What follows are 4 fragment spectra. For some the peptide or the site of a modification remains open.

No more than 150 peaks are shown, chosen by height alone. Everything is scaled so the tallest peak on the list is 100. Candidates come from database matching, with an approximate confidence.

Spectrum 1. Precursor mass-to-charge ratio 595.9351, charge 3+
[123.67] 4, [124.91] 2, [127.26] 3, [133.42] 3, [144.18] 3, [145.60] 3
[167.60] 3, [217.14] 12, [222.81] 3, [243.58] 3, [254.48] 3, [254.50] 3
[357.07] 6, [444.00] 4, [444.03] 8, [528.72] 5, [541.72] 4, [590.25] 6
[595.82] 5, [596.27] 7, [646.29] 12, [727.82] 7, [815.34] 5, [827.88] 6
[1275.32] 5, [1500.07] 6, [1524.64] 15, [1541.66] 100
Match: MLSYAENHNQSISGGR with a sodium ion in place of a proton (+21.982 Da); the site is not settled
Est. probability: 0.40
What each peak is: 217.14 a2, 541.72 b9++, 590.25 precursor-NH3+++, 646.29 y12++, 727.82 y13++, 827.88 y15++, 1524.64 y14-NH3, 1541.66 y14

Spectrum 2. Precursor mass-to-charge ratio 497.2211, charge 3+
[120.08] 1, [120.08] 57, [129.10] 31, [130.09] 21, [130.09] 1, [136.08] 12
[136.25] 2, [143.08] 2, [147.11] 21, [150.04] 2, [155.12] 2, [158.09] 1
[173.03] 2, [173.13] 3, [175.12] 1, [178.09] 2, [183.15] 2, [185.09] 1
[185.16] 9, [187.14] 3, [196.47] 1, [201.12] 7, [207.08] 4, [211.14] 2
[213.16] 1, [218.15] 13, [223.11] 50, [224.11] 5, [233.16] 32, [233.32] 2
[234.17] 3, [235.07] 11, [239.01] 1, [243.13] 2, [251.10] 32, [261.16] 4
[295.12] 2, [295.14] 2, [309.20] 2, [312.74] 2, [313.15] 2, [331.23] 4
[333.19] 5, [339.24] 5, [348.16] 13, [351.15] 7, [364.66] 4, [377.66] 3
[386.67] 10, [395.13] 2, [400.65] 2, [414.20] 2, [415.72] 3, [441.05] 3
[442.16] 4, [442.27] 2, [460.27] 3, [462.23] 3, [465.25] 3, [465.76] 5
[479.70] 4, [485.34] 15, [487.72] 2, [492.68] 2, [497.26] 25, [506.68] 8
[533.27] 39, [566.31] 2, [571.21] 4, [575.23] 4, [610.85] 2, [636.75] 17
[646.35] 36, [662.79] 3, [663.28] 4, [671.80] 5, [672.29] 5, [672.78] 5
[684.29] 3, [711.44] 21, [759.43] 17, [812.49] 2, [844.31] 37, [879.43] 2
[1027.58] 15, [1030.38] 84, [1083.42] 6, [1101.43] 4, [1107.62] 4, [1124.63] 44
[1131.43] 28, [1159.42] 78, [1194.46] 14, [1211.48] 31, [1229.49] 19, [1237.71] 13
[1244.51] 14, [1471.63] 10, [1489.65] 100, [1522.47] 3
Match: FLQGSGTDADELAK and a calcium ion in place of two protons (+37.947 Da), position not fixed by the fragments
Est. probability: 0.90
What each peak is: 120.08 imm. F, 129.10 y1-H2O, 130.09 y1-NH3, 147.11 y1, 201.12 y2-NH3, 218.15 y2, 233.16 a2, 234.17 a2 13C, 243.13 internal EL, 261.16 b2, 331.23 y3, 442.27 y4-H2O, 460.27 y4, 533.27 b5, 646.35 y6, 662.79 y13-H2O++, 663.28 y13-NH3++, 671.80 y13++, 672.29 y13++ 13C, 844.31 b8, 1030.38 b10, 1083.42 y11-H2O, 1101.43 y11, 1131.43 a11, 1159.42 b11, 1211.48 y12-H2O, 1229.49 y12, 1489.65 precursor

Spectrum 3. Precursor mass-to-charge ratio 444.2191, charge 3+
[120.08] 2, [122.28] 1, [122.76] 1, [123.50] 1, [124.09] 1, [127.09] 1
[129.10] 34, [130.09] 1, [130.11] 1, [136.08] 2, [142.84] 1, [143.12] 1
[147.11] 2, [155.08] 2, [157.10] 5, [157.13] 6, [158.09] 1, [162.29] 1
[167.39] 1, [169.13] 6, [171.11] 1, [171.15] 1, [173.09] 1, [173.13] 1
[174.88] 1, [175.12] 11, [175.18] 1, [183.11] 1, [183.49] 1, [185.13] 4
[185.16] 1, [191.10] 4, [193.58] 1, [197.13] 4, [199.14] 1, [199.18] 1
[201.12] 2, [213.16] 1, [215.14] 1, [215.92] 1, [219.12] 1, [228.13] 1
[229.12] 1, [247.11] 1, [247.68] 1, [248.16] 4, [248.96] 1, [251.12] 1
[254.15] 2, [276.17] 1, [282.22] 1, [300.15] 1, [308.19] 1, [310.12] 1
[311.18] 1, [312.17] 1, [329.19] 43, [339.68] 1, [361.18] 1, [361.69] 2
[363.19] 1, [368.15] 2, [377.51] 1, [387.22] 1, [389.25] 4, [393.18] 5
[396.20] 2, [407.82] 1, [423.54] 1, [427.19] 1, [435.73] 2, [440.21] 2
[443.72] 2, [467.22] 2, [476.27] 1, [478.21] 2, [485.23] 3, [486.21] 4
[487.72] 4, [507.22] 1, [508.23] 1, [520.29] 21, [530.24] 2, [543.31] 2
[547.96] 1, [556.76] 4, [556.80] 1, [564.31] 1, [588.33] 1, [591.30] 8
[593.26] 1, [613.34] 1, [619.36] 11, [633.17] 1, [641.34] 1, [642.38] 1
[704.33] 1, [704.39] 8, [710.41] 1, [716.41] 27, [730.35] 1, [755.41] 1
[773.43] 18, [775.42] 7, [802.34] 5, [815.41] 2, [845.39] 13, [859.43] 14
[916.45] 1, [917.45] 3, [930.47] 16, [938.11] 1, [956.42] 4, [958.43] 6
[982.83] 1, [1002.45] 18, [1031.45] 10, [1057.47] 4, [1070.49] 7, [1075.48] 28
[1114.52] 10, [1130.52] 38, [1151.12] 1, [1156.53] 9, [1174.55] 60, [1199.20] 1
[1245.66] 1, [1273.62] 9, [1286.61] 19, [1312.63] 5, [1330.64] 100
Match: GVVTEIIHDPGR with a calcium ion in place of two protons (+37.947 Da); the site is not settled
Est. probability: 0.90
What each peak is: 129.10 a2, 130.11 a2 13C, 157.10 b2, 158.09 y1-NH3, 175.12 y1, 310.12 y5++, 311.18 y3-H2O, 312.17 y3-NH3, 329.19 y3, 487.72 y8++, 845.39 y7, 956.42 y8-H2O, 1002.45 b9, 1057.47 y9-H2O, 1075.48 y9, 1156.53 b11, 1174.55 y10, 1273.62 y11, 1330.64 precursor

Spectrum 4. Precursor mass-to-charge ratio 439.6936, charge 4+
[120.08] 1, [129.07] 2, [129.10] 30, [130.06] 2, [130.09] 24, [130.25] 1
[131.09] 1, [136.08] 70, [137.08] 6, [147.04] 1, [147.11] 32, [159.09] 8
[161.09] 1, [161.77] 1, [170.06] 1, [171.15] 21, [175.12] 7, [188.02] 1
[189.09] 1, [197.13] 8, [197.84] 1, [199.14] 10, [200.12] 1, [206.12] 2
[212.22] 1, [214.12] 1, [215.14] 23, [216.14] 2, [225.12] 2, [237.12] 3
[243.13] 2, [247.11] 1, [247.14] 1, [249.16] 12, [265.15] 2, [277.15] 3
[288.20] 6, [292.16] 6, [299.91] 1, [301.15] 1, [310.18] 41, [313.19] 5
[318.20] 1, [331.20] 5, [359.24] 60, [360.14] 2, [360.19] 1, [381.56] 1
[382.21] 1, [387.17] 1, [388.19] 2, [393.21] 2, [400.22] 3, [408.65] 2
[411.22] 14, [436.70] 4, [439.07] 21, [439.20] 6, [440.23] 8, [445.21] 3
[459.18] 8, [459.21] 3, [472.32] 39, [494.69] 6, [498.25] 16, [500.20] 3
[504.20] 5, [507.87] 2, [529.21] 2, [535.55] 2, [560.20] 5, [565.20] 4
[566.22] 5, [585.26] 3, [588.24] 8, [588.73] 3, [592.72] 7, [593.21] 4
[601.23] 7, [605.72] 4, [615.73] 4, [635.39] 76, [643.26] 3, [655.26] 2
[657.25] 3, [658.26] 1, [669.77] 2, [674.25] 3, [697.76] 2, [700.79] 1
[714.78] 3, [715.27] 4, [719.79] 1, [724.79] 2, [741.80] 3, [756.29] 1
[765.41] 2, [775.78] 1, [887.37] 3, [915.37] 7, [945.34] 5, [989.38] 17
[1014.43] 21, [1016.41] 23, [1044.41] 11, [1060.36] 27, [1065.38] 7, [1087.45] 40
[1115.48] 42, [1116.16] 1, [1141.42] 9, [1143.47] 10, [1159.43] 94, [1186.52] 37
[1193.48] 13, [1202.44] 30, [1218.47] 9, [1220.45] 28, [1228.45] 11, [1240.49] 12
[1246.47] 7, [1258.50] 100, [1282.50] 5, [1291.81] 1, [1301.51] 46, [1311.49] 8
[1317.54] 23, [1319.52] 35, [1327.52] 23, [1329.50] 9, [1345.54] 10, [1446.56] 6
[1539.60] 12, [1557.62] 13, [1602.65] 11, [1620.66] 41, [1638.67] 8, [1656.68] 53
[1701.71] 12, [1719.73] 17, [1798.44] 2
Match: VVNSYWLNEDSTYK and a calcium ion in place of two protons (+37.947 Da), position not fixed by the fragments
Est. probability: 0.90
What each peak is: 129.10 y1-H2O, 130.09 y1-NH3, 131.09 y1-NH3 13C, 136.08 imm. Y, 137.08 imm. Y 13C, 147.11 y1, 159.09 imm. W, 171.15 a2, 199.14 b2, 206.12 y3++, 292.16 y2-H2O, 301.15 internal VNS, 310.18 y2, 313.19 b3, 382.21 b4-H2O, 393.21 y3-H2O, 400.22 b4, 411.22 y3, 498.25 y4, 504.20 y8++, 588.24 y9-H2O++, 588.73 y9-NH3++, 669.77 y10-H2O++, 989.38 y8-H2O, 1115.48 a9, 1143.47 b9, 1193.48 y9, 1240.49 b10-H2O, 1258.50 b10, 1317.54 a11, 1327.52 b11-H2O, 1345.54 b11, 1539.60 y12-H2O, 1557.62 y12, 1638.67 y13-H2O, 1656.68 y13

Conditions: The origin of the sample is Arabidopsis thaliana. The peptides come from proteins digested with trypsin. The mass spectrometer used for acquisition was Q Exactive. These are deconvoluted peaks, so an ion of higher charge, the precursor included, can appear at its 1+ m/z.